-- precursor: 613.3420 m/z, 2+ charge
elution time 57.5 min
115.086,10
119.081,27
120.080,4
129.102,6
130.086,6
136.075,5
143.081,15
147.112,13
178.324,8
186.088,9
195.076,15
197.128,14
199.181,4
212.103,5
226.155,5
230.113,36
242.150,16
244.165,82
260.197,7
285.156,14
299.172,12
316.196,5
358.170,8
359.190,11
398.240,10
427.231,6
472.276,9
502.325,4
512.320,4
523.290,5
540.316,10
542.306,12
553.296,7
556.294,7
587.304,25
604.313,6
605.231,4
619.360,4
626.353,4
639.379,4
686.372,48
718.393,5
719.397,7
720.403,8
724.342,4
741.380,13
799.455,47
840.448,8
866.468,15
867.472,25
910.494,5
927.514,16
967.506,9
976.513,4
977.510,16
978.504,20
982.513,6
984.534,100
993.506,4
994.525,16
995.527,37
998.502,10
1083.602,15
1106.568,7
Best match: AAVGQLVDIDPK
Match confidence: 0.99
Chemical formula: C54H92N14O18
Error: -1.6 ppm
Share of listed intensity explained: 59%
Bonds covered: 10 of 11
Residues whose order the peaks leave open: none
Fragment ions: a2 at 115.09; y1-18 at 129.10; y1-17 at 130.09; b2 at 143.08; y1 at 147.11; internal GQ at 186.09; y2-18 at 226.16; b3 at 242.15; y2 at 244.17; internal VGQ at 285.16; b4 at 299.17; y3 at 359.19; internal VGQL at 398.24; b5 at 427.23; y4 at 472.28; a6 at 512.32; b6-17 at 523.29; b6 at 540.32; y10^2 at 542.31; y5 at 587.30; b7 at 639.38; y6 at 686.37; y7 at 799.46; y8-17 at 910.49; y8 at 927.51; y9-17 at 967.51; b10 at 982.51; y9 at 984.53; y10 at 1083.60

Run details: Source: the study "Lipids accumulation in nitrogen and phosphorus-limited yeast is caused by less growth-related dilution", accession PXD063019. The study's record names Yarrowia lipolytica and Rhodotorula toruloides. Experimental condition: strain: IFO0880; material: cells; method: label-free data-dependent acquisition, Orbitrap Fusion Lumos. enzyme=trypsin. Fragmentation type: HCD.